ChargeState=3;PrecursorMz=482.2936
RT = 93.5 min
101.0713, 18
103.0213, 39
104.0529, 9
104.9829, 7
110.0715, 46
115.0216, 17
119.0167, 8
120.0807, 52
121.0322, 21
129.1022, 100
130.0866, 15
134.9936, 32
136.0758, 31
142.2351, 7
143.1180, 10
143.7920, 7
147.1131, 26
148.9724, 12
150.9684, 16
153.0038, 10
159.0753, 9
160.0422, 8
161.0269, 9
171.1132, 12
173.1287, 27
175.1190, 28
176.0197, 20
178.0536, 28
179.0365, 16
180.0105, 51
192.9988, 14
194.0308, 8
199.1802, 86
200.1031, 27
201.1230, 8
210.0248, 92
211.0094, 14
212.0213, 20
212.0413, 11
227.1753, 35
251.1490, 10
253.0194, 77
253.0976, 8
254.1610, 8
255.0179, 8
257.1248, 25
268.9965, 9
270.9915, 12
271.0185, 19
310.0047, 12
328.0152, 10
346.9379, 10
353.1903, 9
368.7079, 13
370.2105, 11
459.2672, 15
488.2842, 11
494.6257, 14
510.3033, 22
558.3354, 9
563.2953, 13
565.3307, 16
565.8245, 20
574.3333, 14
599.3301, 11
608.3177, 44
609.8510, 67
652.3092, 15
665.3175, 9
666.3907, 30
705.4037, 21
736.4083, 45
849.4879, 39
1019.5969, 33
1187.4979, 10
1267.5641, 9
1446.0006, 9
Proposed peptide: LLAQGLIKGQTFR - 0.99
PTMs: none
Chemical formula: C66H113N19O17
Calculated monoisotopic mass: 1443.8562 Da
Precursor error: +1.9 ppm
Matched intensity: 35%
Cleavages seen: 8 of 12
Measured neutral mass: 1443.859 Da
Order not shown by the fragments: G5-L6, G9-F12
Fragment annotation: 101.0713 (imm Q) | 120.0807 (imm F) | 175.1190 (y1) | 199.1802 (a2) | 227.1753 (b2) | 257.1248 (internal AQG) | 368.7079 (y6²⁺) | 370.2105 (internal LAQG) | 510.3033 (y9²⁺) | 565.3307 (y10-H2O²⁺) | 565.8245 (y10-NH3²⁺) | 574.3333 (y10²⁺) | 608.3177 (y5) | 609.8510 (y11²⁺) | 666.3907 (y12²⁺) | 736.4083 (y6) | 849.4879 (y7) | 1019.5969 (y9)

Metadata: Species in the dataset: Homo sapiens and Mus musculus. Digestion protease: trypsin. Spectrometer: Q Exactive.